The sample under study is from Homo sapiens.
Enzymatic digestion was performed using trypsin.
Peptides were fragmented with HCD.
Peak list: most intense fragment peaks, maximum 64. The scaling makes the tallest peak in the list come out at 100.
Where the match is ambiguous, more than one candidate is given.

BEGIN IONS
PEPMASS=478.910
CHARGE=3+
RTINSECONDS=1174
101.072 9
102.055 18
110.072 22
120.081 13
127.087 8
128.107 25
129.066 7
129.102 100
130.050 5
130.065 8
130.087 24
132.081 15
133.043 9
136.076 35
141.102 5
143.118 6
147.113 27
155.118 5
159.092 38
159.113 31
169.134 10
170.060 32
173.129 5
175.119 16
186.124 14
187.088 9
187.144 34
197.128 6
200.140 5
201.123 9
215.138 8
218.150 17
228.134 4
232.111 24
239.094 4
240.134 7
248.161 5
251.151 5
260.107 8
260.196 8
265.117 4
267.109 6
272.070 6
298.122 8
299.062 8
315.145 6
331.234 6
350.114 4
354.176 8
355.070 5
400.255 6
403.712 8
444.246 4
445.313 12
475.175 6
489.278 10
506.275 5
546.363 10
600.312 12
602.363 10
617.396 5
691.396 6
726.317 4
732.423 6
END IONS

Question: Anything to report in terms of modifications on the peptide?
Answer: Yes, the peptide has carbamidomethylation on C3.

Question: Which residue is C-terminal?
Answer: The residue is lysine (K).

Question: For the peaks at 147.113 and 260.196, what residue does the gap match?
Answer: Subtraction gives 113.083, which matches the residue mass of leucine or isoleucine (L/I) (113.084).

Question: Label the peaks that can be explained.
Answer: y1 (147.11); y2 (260.20); y4 (445.31); y5 (546.36); y6 (617.40); y7 (732.42); b2 (315.15); b3 (475.18); y1-18 (129.10); y1-17 (130.09); b2-17 (298.12); imm Q (101.07); imm E (102.06); imm C(cam) (133.04); imm W (159.09)

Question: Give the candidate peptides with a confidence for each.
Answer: WQC[Carbamidomethyl]VEDATGKLK, strong

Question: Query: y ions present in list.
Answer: y1, y2, y4, y5, y6 and y7.

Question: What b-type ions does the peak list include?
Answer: b2 and b3.

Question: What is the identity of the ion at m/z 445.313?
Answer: You are looking at y4 at m/z 445.313, which corresponds to the last 4 residues (GKLK), charge 1+.

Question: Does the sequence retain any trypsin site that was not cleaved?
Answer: 1 left uncut: after K10.